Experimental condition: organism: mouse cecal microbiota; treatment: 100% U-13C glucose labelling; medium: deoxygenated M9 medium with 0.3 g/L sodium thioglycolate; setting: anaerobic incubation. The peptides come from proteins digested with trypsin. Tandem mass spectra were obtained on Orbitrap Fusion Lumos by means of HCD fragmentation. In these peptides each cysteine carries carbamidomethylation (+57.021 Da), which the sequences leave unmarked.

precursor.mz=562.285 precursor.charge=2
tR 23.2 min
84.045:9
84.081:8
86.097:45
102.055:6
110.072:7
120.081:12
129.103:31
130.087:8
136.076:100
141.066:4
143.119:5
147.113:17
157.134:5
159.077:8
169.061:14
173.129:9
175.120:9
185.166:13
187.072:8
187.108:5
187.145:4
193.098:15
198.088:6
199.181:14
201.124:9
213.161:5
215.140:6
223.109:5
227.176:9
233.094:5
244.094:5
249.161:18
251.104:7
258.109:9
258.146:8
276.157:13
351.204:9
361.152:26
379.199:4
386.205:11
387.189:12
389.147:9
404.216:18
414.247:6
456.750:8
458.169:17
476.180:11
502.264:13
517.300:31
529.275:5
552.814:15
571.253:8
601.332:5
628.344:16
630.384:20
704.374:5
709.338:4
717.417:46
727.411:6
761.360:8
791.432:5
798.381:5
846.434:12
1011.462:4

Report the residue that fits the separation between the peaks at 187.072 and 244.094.
Delta = 57.022; match: glycine (G) (residue mass 57.021).

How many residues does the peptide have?
10 residues.

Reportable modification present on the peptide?
No.

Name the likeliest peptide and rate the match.
EGGYSLIQEK
Reliability: very strong, 99%

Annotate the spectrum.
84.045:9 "imm(E-H2O)"
84.081:8 "imm(K-NH3)"
86.097:45 "imm(L/I)"
102.055:6 "a1"
110.072:7 "unassigned"
120.081:12 "unassigned"
129.103:31 "y1-H2O"
130.087:8 "y1-NH3"
136.076:100 "imm(Y)"
141.066:4 "unassigned"
143.119:5 "unassigned"
147.113:17 "y1"
157.134:5 "unassigned"
159.077:8 "a2"
169.061:14 "b2-H2O"
173.129:9 "SL-CO internal"
175.120:9 "unassigned"
185.166:13 "unassigned"
187.072:8 "b2"
187.108:5 "unassigned"
187.145:4 "unassigned"
193.098:15 "unassigned"
198.088:6 "unassigned"
199.181:14 "LI-CO internal"
201.124:9 "SL internal"
213.161:5 "unassigned"
215.140:6 "unassigned"
223.109:5 "YS-CO internal"
227.176:9 "LI internal"
233.094:5 "YS-H2O internal"
244.094:5 "b3"
249.161:18 "unassigned"
251.104:7 "YS internal"
258.109:9 "QE internal"
258.146:8 "y2-H2O"
276.157:13 "y2"
351.204:9 "unassigned"
361.152:26 "unassigned"
379.199:4 "unassigned"
386.205:11 "y3-H2O"
387.189:12 "y3-NH3"
389.147:9 "b4-H2O"
404.216:18 "y3"
414.247:6 "unassigned"
456.750:8 "unassigned"
458.169:17 "unassigned"
476.180:11 "b5-H2O"
502.264:13 "unassigned"
517.300:31 "y4"
529.275:5 "unassigned"
552.814:15 "unassigned"
571.253:8 "unassigned"
601.332:5 "unassigned"
628.344:16 "unassigned"
630.384:20 "y5"
704.374:5 "unassigned"
709.338:4 "unassigned"
717.417:46 "y6"
727.411:6 "unassigned"
761.360:8 "unassigned"
791.432:5 "unassigned"
798.381:5 "unassigned"
846.434:12 "unassigned"
1011.462:4 "unassigned"

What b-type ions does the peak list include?
b2 and b3.

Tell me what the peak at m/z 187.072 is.
The peak at m/z 187.072 belongs to b2, i.e. the first 2 residues (EG), charge 1+.

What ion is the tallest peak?
Ion imm(Y) is the peak at m/z 136.076: the immonium ion of tyrosine.